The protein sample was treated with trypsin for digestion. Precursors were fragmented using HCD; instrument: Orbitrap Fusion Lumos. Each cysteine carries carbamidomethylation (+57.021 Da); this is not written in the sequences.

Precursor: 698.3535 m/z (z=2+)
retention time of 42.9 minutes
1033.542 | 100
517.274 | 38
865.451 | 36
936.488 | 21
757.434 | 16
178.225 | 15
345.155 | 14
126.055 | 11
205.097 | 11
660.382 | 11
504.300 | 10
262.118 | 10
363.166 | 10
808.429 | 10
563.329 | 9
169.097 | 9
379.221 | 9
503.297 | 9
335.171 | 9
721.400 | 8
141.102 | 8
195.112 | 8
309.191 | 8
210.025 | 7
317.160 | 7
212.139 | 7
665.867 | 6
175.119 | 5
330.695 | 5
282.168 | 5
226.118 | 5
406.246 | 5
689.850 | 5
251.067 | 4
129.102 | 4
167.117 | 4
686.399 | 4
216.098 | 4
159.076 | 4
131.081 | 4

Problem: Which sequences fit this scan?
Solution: FGGTPAGSGFQTLR
Confidence: 99%

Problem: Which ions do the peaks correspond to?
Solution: y10 (1033.542); y10^2+ (517.274); y8 (865.451); y9 (936.488); b4-H2O (345.155); b2 (205.097); b3 (262.118); b4 (363.166); y7 (808.429); int(PA) (169.097); a4 (335.171); y6 (721.400); int(PA-CO) (141.102); y1 (175.119); int(PAG) (226.118); int(GGT) (216.098); int(GT) (159.076); int(GT-CO) (131.081)

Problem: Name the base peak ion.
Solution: The ion observed at m/z 1033.542 is y10. It represents the last 10 residues (PAGSGFQTLR), charge 1+.